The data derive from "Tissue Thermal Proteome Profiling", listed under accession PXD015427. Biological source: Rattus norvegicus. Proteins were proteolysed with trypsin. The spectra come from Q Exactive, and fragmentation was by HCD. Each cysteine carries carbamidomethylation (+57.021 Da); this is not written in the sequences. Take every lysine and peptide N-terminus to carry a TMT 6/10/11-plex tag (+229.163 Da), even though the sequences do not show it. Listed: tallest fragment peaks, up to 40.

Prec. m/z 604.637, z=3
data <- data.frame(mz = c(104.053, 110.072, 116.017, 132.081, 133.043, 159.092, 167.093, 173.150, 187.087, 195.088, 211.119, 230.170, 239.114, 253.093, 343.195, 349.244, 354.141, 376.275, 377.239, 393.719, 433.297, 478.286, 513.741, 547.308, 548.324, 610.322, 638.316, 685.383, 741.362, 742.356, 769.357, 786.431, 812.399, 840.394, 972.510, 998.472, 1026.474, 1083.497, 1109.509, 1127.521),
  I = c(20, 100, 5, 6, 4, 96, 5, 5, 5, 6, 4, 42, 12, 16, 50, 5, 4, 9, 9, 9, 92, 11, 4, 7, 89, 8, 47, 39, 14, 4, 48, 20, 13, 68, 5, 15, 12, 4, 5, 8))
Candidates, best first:
#1 FTCMAWTHDGK (prob. 0.99)
Chemical formula: C75[13C]8H124N18[15N]2O21S2 | Calculated monoisotopic mass: 1810.8900 Da | Share of listed intensity explained: 94% | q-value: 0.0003 | Measured neutral mass: 1810.889 Da | Residues whose order the peaks leave open: none
Interpreted peaks: 110.07 (immonium H), 159.09 (immonium W), 433.30 (y2), 548.32 (y3), 840.39 (b5), 343.20 (y4(2+)), 769.36 (b4), 638.32 (b3), 230.17 (whole tag), 685.38 (y4), 104.05 (immonium M), 786.43 (y5), 253.09 (HD internal), 998.47 (a6), 741.36 (a4), 812.40 (a5), 1026.47 (b6), 239.11 (TH internal), 478.29 (b2), 377.24 (b1), 393.72 (y5(2+)), 376.28 (y1), 610.32 (a3), 1127.52 (b7), 349.24 (a1), 972.51 (y6), 1109.51 (b7-H2O), 133.04 (immonium C(cam)), 354.14 (THD internal), 211.12 (TH-CO internal)